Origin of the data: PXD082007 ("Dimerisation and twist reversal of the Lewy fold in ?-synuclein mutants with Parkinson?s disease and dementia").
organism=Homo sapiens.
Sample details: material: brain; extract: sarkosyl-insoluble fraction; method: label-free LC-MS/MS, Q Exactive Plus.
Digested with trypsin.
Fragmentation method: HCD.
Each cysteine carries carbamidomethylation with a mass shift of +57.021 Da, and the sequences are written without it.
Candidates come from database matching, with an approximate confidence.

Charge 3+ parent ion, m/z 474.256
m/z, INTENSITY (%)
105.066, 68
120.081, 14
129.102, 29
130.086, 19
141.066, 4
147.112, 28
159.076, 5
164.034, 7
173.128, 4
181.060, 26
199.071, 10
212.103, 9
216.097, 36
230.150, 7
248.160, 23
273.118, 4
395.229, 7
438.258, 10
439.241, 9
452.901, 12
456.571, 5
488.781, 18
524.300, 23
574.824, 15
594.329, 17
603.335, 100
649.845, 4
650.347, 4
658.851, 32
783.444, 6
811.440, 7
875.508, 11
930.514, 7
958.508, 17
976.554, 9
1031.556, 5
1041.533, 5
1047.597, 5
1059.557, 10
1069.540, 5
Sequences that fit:
#1 SQGTATGPRGIFTK | almost certain
Calculated mass: 1419.7470 Da; Matched intensity: 67%; Backbone bonds with an ion: 8 of 13; Peptide ends: one end was not made by the enzyme
Assignments: 120.081 -> Imm-F, 129.102 -> y1-H2O, 130.086 -> y1-NH3, 141.066 -> int GT-H2O, 147.112 -> y1, 159.076 -> int GT, 199.071 -> b2-NH3, 216.097 -> b2, 230.150 -> y2-H2O, 248.160 -> y2, 273.118 -> b3, 395.229 -> y3, 438.258 -> y8(2+), 488.781 -> y9(2+), 524.300 -> y10(2+), 574.824 -> y11(2+), 594.329 -> y12-H2O(2+), 603.335 -> y12(2+), 658.851 -> y13-NH3(2+), 875.508 -> y8, 976.554 -> y9, 1047.597 -> y10